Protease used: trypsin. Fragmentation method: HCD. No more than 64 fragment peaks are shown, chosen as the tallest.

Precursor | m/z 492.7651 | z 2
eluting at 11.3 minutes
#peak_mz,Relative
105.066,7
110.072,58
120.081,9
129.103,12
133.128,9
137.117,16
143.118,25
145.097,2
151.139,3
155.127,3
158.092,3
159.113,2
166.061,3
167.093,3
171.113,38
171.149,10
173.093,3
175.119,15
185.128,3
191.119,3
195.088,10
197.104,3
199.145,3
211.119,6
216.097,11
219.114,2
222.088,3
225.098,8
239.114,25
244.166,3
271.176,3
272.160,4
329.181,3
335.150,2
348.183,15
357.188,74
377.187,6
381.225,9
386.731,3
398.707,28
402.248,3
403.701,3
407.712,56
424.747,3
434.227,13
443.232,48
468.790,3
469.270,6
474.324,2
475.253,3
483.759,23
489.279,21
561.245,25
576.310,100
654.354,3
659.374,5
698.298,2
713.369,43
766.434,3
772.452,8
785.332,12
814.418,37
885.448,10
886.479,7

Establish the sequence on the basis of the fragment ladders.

Precursor record: m/z 492.7651 | charge 2+ | neutral mass 983.516 Da.

y ladder, read from the C-terminal end, beginning with water plus a proton (19.018):
y1 175.119: +156.101 = R
y3 402.248: +227.129 = a mass that would fit A + R, or L/I + N, or Q + V
y4 489.279: +87.031 = S
y5 576.310: +87.031 = S
y6 713.369: +137.059 = H
y7 814.418: +101.049 = T
y8 885.448: +71.030 = A
From the last y ion to the whole peptide (MH+): 99.07 = V

b ladder from the N-terminus, baseline proton = 1.007:
b2 171.113: +170.106 = a mass that would fit A + V, or G + L/I
b3 272.160: +101.047 = T

Together the steps give VATHSS[gap 227.129]R, with each open stretch written as its mass.

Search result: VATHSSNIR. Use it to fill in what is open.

227.129 = NI (calculated 227.127)
Total: 983.515 Da calculated, 983.516 Da from the precursor.

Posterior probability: 99%
Annotation:
175.119: y_1
402.248: y_3
489.279: y_4
576.310: y_5
713.369: y_6
357.188: y_6(2+)
814.418: y_7
407.712: y_7(2+)
885.448: y_8
443.232: y_8(2+)
171.113: b_2
272.160: b_3
158.092: y_1-NH3
271.176: y_2-NH3
348.183: y_6-H2O(2+)
398.707: y_7-H2O(2+)
434.227: y_8-H2O(2+)
143.118: a_2
244.166: a_3
483.759: precursor-H2O(2+)
145.097: int(AT-CO)
173.093: int(AT)
197.104: int(HS-CO)
211.119: int(TH-CO)
225.098: int(HS)
239.114: int(TH)
110.072: immonium H